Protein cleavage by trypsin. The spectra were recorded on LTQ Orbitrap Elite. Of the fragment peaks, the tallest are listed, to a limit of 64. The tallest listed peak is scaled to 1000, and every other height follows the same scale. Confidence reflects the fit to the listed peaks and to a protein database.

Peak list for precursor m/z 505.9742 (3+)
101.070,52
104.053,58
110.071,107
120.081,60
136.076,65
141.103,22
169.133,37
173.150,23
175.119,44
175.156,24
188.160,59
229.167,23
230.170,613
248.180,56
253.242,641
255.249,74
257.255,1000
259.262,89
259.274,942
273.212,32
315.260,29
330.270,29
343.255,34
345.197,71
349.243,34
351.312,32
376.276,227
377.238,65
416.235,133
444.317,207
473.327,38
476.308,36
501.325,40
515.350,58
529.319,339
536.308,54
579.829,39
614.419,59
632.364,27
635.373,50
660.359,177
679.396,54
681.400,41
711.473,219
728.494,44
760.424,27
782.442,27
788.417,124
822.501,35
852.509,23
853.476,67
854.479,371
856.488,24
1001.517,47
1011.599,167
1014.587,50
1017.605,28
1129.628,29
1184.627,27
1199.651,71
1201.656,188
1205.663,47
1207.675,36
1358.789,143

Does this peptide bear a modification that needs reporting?
Yes. To be listed: a TMT 6/10/11-plex tag on the N-terminus and a TMT 6/10/11-plex tag on K9.

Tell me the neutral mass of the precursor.
1514.901 Da, where the mass equals 3 times (m/z − 1.00728).

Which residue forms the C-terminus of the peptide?
That is lysine (K).

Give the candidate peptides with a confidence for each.
1. (tmt)-DALMQPVRK(tmt)	0.99

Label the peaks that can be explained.
Imm-Q 101.07
Imm-M 104.05
intact tag 230.17
b1 345.20
y1 376.28
b2 416.24
a3 501.33
y2-NH3 515.35
b3 529.32
y3-NH3 614.42
a4 632.36
b4 660.36
y4-NH3 711.47
y4 728.49
a5 760.42
b5 788.42

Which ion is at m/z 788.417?
The m/z 788.417 peak is b5, meaning the first 5 residues (DALMQ), charge 1+.